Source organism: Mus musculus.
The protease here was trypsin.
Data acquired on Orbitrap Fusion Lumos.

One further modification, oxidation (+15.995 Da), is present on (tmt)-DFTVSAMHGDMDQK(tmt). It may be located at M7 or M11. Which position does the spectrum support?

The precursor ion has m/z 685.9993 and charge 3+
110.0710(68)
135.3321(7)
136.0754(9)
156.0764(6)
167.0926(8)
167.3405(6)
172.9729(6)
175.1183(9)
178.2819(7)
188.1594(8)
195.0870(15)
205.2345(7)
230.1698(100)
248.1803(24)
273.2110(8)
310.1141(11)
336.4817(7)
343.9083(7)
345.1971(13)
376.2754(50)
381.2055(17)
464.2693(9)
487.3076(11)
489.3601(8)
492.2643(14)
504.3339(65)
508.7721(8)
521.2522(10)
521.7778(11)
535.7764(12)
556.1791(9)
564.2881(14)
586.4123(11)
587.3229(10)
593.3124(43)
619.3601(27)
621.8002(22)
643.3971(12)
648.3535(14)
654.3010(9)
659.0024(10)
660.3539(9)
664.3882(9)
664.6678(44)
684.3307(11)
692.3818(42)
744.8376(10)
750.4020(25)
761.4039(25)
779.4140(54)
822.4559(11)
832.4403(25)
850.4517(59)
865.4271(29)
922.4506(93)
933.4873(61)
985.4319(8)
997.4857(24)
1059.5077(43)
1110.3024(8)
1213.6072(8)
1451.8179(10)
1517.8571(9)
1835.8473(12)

The modification is placed on M7, which gives (tmt)-DFTVSAM(ox)HGDMDQK(tmt). Agreement with y(5) at 865.4271, y(6) at 922.4506 and y(7) at 1059.5077 is found for M7 but not for M11.

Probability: 0.99
Peak identities:
- H immonium, 110.0710
- int HG-CO, 167.0926
- int HG, 195.0870
- whole tag, 230.1698
- int HGD, 310.1141
- b(1), 345.1971
- y(1), 376.2754
- a(2), 464.2693
- y(2)-NH3, 487.3076
- b(2), 492.2643
- y(2), 504.3339
- y(7)-H2O++, 521.2522
- b(3), 593.3124
- y(3), 619.3601
- a(4), 664.3882
- parent-CH4SO+++, 664.6678
- b(4), 692.3818
- y(4), 750.4020
- b(5)-H2O, 761.4039
- b(5), 779.4140
- a(6), 822.4559
- b(6)-H2O, 832.4403
- b(6), 850.4517
- y(5), 865.4271
- y(6), 922.4506
- b(7)-CH4SO, 933.4873
- b(7), 997.4857
- y(7), 1059.5077